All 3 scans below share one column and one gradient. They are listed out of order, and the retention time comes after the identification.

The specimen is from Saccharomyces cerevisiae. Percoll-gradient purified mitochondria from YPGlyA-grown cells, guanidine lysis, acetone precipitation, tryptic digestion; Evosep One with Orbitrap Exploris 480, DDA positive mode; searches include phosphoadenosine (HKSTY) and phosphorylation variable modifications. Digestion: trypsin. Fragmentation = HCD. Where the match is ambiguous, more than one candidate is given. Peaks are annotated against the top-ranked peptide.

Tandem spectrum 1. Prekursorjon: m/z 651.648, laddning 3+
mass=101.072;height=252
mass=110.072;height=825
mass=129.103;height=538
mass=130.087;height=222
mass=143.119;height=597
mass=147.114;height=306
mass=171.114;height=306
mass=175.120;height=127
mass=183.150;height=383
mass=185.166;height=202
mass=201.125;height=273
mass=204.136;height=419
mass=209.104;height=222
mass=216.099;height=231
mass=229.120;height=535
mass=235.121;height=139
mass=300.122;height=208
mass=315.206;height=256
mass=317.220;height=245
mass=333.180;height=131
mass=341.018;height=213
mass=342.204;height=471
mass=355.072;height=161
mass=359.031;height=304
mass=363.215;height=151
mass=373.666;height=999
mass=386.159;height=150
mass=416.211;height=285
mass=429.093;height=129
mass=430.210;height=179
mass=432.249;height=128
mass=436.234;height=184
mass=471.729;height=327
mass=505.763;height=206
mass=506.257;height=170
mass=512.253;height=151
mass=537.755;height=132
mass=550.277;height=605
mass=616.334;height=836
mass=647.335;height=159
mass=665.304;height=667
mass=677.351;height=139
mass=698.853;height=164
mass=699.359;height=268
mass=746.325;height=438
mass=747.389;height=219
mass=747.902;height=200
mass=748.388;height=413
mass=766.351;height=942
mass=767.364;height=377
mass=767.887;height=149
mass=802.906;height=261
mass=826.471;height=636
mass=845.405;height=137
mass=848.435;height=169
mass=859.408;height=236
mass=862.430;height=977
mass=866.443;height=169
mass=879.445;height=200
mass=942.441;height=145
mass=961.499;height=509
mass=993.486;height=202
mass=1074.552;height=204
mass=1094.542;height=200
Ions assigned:
y1	175.120
y4	436.234
y5	550.277
y6	665.304
y7	766.351
y8	879.445
y9	993.486
y10	1094.542
b6	746.325
b6^2	373.666
b7	859.408
b7^2	430.210
b9^2	537.755
b3-H2O	386.159
b8-H2O	942.441
b8-H2O^2	471.729
imm(H)	110.072
Peptide candidates:
  HEHLNDITNLTN(deam)NFGGR	fairly confident, 95%
RT (min): 35.1

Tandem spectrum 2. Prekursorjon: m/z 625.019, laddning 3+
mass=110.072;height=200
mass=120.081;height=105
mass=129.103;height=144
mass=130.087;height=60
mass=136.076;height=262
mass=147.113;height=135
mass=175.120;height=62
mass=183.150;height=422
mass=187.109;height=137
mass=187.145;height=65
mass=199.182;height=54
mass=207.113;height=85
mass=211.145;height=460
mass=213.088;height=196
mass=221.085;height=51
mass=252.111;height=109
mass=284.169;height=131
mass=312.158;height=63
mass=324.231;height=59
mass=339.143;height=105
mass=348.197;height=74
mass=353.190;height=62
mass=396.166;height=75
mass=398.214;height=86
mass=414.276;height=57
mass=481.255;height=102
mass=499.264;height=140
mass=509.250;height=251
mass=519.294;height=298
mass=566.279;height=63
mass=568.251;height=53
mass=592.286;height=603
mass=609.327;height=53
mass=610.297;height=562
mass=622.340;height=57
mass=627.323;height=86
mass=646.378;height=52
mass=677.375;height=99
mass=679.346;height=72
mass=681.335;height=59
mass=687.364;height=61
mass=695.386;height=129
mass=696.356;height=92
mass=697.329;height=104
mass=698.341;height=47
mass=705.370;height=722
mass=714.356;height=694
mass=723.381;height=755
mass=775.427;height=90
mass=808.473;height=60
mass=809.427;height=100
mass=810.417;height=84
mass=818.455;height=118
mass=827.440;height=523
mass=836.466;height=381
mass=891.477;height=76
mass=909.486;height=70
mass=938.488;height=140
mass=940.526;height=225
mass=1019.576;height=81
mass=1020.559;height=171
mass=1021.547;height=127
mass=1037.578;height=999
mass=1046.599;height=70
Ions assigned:
y1	147.113
y3	398.214
y4	499.264
y5	627.323
y6	714.356
y7	827.440
y8	940.526
y9	1037.578
y9^2	519.294
b3	252.111
b4	339.143
b5	396.166
b6	509.250
b7	610.297
b8	723.381
b9	836.466
b11	1046.599
y1-H2O	129.103
y1-NH3	130.087
y4-H2O	481.255
y6-NH3	697.329
y7-H2O	809.427
y7-NH3	810.417
y9-H2O	1019.576
y9-NH3	1020.559
b7-H2O	592.286
b8-H2O	705.370
b8-H2O^2	353.190
b9-H2O	818.455
a8	695.386
a9	808.473
int IP-CO	183.150
int IP	211.145
int IIP	324.231
imm(H)	110.072
Peptide candidates:
  GGHSGITIIPLISQTNHK	confident, 99%
RT (min): 55.5

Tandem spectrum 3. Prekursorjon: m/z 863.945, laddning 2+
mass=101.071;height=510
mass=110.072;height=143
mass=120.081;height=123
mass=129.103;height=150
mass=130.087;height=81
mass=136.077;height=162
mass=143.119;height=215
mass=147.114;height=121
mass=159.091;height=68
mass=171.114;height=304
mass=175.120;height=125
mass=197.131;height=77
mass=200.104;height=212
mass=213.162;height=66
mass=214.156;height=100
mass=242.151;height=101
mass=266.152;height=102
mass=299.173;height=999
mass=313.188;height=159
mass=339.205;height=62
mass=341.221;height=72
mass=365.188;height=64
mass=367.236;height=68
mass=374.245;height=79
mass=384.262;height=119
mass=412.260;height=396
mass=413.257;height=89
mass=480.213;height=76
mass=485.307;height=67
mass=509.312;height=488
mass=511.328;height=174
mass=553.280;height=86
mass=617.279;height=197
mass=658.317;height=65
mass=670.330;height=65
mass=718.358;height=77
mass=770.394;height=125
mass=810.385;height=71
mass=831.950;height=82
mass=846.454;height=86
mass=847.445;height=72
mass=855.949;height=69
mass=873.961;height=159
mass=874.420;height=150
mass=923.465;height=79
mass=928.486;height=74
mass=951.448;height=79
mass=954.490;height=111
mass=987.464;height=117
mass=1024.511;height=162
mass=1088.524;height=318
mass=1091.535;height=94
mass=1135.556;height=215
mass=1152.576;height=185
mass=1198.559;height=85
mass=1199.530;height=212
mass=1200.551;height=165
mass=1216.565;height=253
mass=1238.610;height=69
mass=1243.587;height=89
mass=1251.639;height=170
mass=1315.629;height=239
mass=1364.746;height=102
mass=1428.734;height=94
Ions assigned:
y1	147.114
y3	365.188
y4	480.213
y5	617.279
y8	987.464
y9	1088.524
y10	1216.565
y11	1315.629
y11^2	658.317
y12	1428.734
b2	171.114
b3	299.173
b4	412.260
b5	511.328
y1-H2O	129.103
y1-NH3	130.087
y5-CH4SO	553.280
y7-CH4SO	810.385
y8-CH4SO	923.465
y9-CH4SO	1024.511
y10-CH4SO	1152.576
y10-H2O	1198.559
y10-NH3	1199.530
y11-CH4SO	1251.639
y13-NH3^2	770.394
a2	143.119
a4	384.262
parent-CH4SO^2	831.950
int AQ	200.104
int LV	213.162
int QL-CO	214.156
int QL	242.151
int AQL	313.188
int QLV	341.221
imm(Q)	101.071
imm(H)	110.072
Peptide candidates:
  VAQLVQTLEQHDAM(ox)K	confident, 99%
RT (min): 65.2